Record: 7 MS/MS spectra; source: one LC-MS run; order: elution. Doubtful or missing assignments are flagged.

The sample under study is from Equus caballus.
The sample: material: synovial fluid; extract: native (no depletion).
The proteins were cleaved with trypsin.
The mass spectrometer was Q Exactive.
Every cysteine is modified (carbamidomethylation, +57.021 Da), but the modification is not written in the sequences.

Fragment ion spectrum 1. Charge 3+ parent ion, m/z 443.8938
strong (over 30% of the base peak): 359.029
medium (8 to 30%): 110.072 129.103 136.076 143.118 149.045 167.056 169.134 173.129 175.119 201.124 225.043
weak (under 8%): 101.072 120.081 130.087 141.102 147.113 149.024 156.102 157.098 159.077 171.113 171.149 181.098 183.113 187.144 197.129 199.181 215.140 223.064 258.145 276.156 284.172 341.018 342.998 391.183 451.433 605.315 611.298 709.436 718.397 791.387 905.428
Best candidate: no confident match

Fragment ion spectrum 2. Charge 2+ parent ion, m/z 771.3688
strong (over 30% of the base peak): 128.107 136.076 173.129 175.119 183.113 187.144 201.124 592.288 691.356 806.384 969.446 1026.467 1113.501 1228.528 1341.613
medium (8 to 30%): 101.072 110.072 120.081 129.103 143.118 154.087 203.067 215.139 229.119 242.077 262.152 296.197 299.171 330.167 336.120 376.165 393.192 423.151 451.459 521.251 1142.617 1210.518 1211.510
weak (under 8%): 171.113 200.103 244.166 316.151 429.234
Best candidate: VTIDSGYDVAQMSR, very strong
Mods: none
Calculated monoisotopic mass: 1540.7192 Da
Share of listed intensity explained: 89%
Cleavages seen: 12 of 13
Fragment annotation:
175.119: y1 +R
262.152: y2 +S
393.192: y3 +M
521.251: y4 +Q
592.288: y5 +A
691.356: y6 +V
806.384: y7 +D
969.446: y8 +Y
1026.467: y9 +G
1113.501: y10 +S
1228.528: y11 +D
1341.613: y12 +I
201.124: b2 +VT
429.234: b4 +ID
376.165: y3-NH3
1210.518: y11-H2O
1211.510: y11-NH3
183.113: b2-H2O
296.197: b3-H2O
173.129: a2
143.118: VA-CO internal
171.113: VA internal
187.144: TI-CO internal
200.103: AQ internal
203.067: DS internal
215.139: TI internal
229.119: ID internal
299.171: VAQ internal
316.151: IDS internal
330.167: TID internal
336.120: GYD internal
423.151: DSGY internal
101.072: Q immonium
136.076: Y immonium

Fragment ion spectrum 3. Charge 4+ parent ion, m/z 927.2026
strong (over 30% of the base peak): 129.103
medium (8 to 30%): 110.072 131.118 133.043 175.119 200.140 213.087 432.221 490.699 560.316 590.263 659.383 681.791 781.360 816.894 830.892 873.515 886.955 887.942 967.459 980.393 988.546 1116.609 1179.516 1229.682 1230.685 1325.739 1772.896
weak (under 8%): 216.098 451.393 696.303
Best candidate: KAPDAGGCVHADPDLGVLCPTGCQLQDTLVKQER, strong
Mods: only the fixed ones
Calculated monoisotopic mass: 3704.7709 Da
Share of listed intensity explained: 61%
Cleavages seen: 14 of 33
Fragment annotation:
175.119: y1 +R
432.221: y3 +QE
560.316: y4 +K
659.383: y5 +V
873.515: y7 +TL
988.546: y8 +D
1116.609: y9 +Q
1229.682: y10 +L
1772.896: y15
886.955: y15^2
200.140: b2 +KA
1179.516: b12
590.263: b12^2
696.303: b14^2 +PD
781.360: b16^2 +LG
830.892: b17^2 +V
967.459: b19^2 +LC
213.087: PD internal
110.072: H immonium
133.043: C(cam) immonium
1230.685: y10 iso1

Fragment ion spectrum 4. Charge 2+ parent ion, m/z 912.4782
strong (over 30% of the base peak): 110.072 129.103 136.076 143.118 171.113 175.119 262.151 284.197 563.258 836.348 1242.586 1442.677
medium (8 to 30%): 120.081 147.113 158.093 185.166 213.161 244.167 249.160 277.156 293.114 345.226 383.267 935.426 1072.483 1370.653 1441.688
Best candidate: AVLVAQGLHVASDWDSR, very strong
Mods: none
Calculated monoisotopic mass: 1822.9326 Da
Share of listed intensity explained: 74%
Cleavages seen: 11 of 16
Fragment annotation:
175.119: y1 +R
262.151: y2 +S
563.258: y4 +WD
836.348: y7 +ASD
935.426: y8 +V
1072.483: y9 +H
1242.586: y11 +GL
1370.653: y12 +Q
1441.688: y13 +A
171.113: b2 +AV
284.197: b3 +L
383.267: b4 +V
158.093: y1-NH3
143.118: a2
185.166: VL-CO internal
213.161: VL internal
110.072: H immonium

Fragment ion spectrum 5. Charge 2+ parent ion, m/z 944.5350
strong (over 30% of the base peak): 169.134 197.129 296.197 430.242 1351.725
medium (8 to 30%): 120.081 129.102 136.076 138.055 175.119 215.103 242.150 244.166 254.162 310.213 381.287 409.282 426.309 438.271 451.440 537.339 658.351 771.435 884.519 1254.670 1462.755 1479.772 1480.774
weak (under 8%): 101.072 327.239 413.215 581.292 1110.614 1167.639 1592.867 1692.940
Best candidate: unknown

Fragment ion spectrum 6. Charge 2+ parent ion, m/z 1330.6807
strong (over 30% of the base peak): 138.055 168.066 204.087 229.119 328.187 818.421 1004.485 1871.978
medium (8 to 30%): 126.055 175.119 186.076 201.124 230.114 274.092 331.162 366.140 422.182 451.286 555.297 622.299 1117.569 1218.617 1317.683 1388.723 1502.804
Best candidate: DIVMTQTPLCLAVTLGEPVSISCR, very strong
Mods: only the fixed ones
Calculated monoisotopic mass: 2659.3383 Da
Share of listed intensity explained: 56%
Cleavages seen: 12 of 23
Fragment annotation:
175.119: y1 +R
422.182: y3 +SC
622.299: y5 +SI
818.421: y7 +PV
1004.485: y9 +GE
1117.569: y10 +L
1218.617: y11 +T
1317.683: y12 +V
1388.723: y13 +A
1871.978: y17
229.119: b2 +DI
328.187: b3 +V
201.124: a2
230.114: TQ internal
331.162: TQT internal
555.297: PLCLA internal

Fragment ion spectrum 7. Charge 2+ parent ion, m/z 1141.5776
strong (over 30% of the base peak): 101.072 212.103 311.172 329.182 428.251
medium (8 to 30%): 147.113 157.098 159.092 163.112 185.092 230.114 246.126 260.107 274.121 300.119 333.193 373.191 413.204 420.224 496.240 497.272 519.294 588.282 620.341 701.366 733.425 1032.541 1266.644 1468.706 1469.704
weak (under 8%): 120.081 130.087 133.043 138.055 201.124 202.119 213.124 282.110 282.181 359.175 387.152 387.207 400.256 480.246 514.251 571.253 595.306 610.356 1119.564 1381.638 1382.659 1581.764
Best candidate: none found